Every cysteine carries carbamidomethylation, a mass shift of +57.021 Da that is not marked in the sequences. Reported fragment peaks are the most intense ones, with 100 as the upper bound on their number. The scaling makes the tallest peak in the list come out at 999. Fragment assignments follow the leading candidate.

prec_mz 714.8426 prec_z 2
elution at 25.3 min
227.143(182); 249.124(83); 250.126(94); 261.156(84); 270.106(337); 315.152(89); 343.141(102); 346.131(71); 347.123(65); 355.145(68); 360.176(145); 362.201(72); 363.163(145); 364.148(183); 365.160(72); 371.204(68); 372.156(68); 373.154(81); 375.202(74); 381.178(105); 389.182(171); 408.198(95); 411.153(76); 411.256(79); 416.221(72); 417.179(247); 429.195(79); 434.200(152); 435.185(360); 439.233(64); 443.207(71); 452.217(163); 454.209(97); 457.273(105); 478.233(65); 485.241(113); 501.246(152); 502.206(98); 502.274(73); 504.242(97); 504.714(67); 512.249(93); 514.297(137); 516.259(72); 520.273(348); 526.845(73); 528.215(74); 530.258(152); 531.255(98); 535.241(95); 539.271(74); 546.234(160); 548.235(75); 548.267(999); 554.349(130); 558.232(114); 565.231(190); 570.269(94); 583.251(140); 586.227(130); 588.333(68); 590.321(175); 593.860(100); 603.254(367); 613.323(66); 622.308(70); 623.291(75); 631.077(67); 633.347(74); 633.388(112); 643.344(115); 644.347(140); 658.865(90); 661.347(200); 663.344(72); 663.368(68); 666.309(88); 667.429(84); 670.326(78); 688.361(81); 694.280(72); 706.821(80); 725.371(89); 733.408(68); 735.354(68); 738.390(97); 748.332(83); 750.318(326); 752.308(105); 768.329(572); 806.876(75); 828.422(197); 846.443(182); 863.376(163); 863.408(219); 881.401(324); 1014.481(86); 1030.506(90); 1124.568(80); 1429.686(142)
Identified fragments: b5 = 548.267, y8 = 768.329, b4 = 435.185, a5 = 520.273, b3-H2O = 270.106, y8-H2O = 750.318, y9 = 881.401, b4-H2O = 417.179, y9-H2O = 863.408, b6 = 661.347, b9-H2O = 828.422, y5-H2O = 565.231, y3-NH3 = 364.148, b9 = 846.443, y4 = 452.217, y4-H2O = 434.200, b5-H2O = 530.258, y3-H2O = 363.163, y5 = 583.251, b6-H2O = 643.344, y3 = 381.178, b11-H2O = 1030.506, internal-FL = 261.156, y2-H2O = 249.124, y7-NH3 = 694.280
Suggested sequence: ADTFLIGGAMANTF (0.90)
Modifications: none
Chemical formula: C64H97N15O20S
Calculated monoisotopic mass: 1427.6755 Da
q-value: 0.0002
Peptide ends: one end was not made by the enzyme
Residues the ladder does not order: A1-F4, G7-A9, N12-F14

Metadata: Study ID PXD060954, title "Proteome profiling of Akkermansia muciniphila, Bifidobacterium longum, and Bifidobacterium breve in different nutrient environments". Species sampled: Akkermansia muciniphila ATCC BAA-835. Experimental condition: strain: ATCC BAA-835; treatment: monoculture; medium: BHI base medium; material: cell pellet; time: 24 h. Protease for the digest: trypsin. MS instrument: timsTOF Pro.